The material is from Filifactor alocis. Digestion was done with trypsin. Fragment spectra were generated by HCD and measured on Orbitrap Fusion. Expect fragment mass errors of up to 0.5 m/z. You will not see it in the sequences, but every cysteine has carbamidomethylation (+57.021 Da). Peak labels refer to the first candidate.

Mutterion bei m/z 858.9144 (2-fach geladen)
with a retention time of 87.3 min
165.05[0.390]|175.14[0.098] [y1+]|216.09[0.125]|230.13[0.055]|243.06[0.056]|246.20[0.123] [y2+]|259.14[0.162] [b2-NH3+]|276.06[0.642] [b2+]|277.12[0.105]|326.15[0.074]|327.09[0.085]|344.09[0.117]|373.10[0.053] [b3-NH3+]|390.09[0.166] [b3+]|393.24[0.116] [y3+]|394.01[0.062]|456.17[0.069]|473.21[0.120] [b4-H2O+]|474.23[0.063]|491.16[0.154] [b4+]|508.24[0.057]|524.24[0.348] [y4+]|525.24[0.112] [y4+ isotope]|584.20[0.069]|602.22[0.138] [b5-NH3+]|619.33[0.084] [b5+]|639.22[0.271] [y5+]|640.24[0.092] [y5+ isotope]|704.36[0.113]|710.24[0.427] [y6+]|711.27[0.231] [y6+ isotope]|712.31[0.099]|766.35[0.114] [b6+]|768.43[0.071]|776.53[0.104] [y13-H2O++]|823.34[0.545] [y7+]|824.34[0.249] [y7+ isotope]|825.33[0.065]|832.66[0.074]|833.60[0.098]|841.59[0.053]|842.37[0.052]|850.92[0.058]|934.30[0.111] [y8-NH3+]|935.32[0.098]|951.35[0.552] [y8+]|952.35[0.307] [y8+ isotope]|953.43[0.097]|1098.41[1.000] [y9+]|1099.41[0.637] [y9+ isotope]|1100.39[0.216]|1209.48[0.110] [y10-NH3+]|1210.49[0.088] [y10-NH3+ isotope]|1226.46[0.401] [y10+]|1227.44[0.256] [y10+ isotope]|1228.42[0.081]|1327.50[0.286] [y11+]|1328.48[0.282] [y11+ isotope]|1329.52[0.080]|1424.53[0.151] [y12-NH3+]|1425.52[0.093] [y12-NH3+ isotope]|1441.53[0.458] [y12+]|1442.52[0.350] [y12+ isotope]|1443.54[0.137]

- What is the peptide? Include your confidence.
  FQNTQFQLADMFAR (0.99)

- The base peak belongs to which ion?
  Peak at m/z 1098.41, assigned y9+: the last 9 residues (FQLADMFAR), charge 1+.

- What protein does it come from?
  Acyl-CoA dehydrogenase, C-terminal domain protein (HMPREF0389_00744, D6GPX1), residues 278 to 291.